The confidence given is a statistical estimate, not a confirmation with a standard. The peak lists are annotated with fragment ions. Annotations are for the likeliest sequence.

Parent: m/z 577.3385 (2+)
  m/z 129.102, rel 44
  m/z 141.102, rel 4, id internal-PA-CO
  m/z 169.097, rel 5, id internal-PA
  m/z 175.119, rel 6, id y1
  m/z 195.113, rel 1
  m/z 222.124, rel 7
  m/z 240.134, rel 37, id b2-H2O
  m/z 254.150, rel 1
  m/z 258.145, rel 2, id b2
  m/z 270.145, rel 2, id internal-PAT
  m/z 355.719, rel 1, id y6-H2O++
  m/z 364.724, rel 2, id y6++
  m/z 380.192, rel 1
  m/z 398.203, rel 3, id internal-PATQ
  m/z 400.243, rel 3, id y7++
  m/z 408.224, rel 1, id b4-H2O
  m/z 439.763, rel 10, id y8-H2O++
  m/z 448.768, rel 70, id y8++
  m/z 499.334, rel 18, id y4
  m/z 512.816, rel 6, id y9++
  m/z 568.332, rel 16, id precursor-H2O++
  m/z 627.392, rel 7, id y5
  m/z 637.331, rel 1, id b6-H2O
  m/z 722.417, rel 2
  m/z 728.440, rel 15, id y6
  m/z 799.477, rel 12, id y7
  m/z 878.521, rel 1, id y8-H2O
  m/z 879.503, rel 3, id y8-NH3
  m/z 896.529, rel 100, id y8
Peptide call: EKPATQPVKR [secure]
Elemental formula: C50H88N16O15; Monoisotopic mass: 1152.6615 Da; Bonds covered: 7 of 9; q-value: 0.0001; Protein: Dystrophin (DMD, P11532); Residues: 2392-2401; Precursor neutral mass: 1152.662 Da

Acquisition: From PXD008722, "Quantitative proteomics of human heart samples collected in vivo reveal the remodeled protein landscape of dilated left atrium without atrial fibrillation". Sample organism: Homo sapiens. Recorded for this sample: material: right atrium biopsy; clinical group: mitral valve regurgitation; fraction: 6. Digestion: trypsin. The mass spectrometer used was Q Exactive, with HCD as the fragmentation method.